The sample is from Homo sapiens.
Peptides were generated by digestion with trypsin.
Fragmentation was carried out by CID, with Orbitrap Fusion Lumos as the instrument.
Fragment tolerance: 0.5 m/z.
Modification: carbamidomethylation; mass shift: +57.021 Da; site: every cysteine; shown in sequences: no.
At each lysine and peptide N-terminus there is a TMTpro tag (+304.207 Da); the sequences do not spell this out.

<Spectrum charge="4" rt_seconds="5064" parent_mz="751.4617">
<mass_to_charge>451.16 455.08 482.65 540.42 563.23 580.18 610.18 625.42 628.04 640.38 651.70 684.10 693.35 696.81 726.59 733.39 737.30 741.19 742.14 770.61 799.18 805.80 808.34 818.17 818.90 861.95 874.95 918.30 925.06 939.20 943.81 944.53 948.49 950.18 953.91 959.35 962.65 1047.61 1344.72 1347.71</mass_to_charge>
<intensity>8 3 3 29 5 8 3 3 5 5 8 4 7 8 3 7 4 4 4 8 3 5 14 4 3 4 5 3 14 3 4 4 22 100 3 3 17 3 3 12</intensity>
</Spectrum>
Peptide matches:
1) QKVDSLLENLEKIEK: 99%
Formula: C110[13C]28H236N24[15N]8O39
Calculated mass: 3001.8170 Da
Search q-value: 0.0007
Peak labels:
540.42	b4++
962.65	y11++
808.34	b13+++
451.16	y1
696.81	b7++
580.18	y2
693.35	y3
874.95	b10++
640.38	b6++
805.80	y8++
482.65	b3++